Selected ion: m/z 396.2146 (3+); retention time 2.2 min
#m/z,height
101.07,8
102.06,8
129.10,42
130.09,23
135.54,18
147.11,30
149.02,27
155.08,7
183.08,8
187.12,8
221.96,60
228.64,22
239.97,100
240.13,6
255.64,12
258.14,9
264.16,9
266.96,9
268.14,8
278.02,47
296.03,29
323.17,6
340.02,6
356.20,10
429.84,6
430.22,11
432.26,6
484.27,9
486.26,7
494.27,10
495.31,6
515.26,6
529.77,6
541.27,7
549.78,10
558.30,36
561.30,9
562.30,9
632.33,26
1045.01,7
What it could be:
  AQRQAAEREK (99%)
Theoretical neutral mass: 1185.6214 Da
Share of listed intensity explained: 36%
Bond coverage: 8 of 9
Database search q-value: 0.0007
Observed mass: 1185.622 Da
Ion assignments: 147.11 is y1 +K; 432.26 is y3 +RE; 561.30 is y4 +E; 632.33 is y5 +A; 494.27 is y8^2 +RQA; 558.30 is y9^2 +Q; 356.20 is b3 +AQR; 484.27 is b4 +Q; 129.10 is y1-18; 130.09 is y1-17; 258.14 is y2-18; 549.78 is y9-17^2; 183.08 is b2-17; 101.07 is immonium Q; 102.06 is immonium E

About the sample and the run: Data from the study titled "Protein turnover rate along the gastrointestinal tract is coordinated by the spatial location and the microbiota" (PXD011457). Organism(s): Mus musculus. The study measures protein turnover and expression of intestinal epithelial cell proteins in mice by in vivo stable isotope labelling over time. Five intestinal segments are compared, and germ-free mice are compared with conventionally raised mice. Experimental condition: treatment: germ-free. Proteins were cut into peptides with trypsin. The experiment used HCD for fragmentation.